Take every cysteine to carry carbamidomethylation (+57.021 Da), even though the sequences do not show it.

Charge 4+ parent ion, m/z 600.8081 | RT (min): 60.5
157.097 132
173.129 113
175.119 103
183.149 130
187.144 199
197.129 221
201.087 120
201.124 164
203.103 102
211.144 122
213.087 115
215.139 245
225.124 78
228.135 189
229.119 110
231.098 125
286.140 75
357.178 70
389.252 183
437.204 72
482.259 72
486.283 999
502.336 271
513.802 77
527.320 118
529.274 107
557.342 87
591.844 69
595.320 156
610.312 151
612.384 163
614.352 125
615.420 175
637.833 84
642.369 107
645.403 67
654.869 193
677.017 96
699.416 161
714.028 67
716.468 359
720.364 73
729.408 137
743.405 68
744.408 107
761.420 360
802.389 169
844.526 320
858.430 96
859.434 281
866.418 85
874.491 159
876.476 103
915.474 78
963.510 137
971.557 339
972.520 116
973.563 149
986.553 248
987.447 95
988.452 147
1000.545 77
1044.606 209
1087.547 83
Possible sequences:
1) ELETVAAHQFPDVSFSMVHKK, 90%
Modified residues: none
Formula: C108H166N28O32S
Precursor mass error: +3.7 ppm
Matched intensity: 11%
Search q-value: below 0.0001
Residues the ladder does not order: E1-E3, T4-V5, A6-F10, P11-V13, S16-K21
Peak annotations:
* 215.139 = a2
* 225.124 = b2-H2O
* 482.259 = y8++
* 610.312 = y16+++
* 637.833 = y11++
* 677.017 = y18+++
* 729.408 = y6
* 876.476 = y7
* 963.510 = y8

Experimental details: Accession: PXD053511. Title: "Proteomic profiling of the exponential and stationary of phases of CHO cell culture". This sample is of Cricetulus griseus origin. The protease here was trypsin. The mass spectrometer used was Orbitrap Eclipse, with HCD as the fragmentation method.